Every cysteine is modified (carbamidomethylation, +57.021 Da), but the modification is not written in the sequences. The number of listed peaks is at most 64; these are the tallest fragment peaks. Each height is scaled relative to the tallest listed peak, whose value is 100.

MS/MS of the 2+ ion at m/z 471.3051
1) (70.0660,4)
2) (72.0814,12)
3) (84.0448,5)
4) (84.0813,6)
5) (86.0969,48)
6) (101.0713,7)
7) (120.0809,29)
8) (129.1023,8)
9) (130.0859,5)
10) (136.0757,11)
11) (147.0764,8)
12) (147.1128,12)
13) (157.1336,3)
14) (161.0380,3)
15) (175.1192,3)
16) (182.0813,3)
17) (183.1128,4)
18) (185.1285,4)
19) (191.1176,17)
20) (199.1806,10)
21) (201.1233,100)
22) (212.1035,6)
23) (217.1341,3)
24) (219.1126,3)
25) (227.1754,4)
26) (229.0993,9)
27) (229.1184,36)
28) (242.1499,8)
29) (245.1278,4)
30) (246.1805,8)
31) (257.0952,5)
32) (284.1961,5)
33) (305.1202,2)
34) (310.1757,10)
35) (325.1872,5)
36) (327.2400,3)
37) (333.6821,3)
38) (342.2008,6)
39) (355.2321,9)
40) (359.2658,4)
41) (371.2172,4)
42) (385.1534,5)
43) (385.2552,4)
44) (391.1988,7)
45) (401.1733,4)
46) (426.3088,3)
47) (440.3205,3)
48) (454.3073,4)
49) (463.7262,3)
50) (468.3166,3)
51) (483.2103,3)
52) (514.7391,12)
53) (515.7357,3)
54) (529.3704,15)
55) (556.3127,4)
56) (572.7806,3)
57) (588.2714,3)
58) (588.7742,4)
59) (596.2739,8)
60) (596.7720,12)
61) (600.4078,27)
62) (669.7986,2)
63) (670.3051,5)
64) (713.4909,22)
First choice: DLLAGLLVK
Assignment confidence: secure
Modified residues: none; Elemental formula: C44H80N10O12; Theoretical neutral mass: 940.5957 Da; Mass error: -0.1 ppm; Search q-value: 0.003; Source protein: non-specific serine/threonine protein kinase (PSYICH_LOCUS9142, A0A9P0D2S4); Measured neutral mass: 940.596 Da
Marked peaks: 201.1233 a2; 86.0969 immonium L/I; 229.1184 b2; 600.4078 y6; 713.4909 y7; 529.3704 y5; 72.0814 immonium V; 147.1128 y1; 199.1806 internal-LL-CO; 355.2321 internal-LLAG; 242.1499 internal-LAG; 129.1023 y1-H2O; 246.1805 y2; 342.2008 b3; 84.0813 immonium K-NH3; 130.0859 y1-NH3; 284.1961 internal-GLL; 227.1754 internal-LL; 185.1285 internal-LA; 359.2658 y3; 157.1336 internal-LA-CO

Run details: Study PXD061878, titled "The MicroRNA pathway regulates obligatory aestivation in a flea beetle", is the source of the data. Biological source: Psylliodes chrysocephalus. The sample: material: whole body, adult females (pool of 4). Enzyme: trypsin. For these measurements the instrument was Q Exactive and fragmentation was done by HCD.